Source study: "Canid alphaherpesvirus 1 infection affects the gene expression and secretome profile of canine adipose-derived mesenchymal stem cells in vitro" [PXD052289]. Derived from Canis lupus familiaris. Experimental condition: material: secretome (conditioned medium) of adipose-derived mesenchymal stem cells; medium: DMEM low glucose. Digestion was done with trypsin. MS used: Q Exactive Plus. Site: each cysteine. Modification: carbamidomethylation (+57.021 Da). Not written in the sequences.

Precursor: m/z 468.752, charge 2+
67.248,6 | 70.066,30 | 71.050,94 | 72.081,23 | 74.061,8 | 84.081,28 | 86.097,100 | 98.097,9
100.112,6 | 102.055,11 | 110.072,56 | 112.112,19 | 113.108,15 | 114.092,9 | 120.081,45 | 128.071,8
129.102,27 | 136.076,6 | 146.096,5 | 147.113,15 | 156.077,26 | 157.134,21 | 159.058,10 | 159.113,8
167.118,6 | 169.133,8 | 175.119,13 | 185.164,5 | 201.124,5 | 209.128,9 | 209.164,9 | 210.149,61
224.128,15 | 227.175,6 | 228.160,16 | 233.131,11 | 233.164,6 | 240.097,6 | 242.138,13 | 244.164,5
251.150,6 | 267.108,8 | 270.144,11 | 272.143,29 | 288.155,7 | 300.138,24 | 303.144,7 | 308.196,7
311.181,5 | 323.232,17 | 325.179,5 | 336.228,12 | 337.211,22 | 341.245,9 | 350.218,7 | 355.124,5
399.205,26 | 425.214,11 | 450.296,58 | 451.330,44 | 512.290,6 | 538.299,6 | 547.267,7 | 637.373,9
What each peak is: no ion series assigned
ID: no reliable match
Neutral mass: 935.489 Da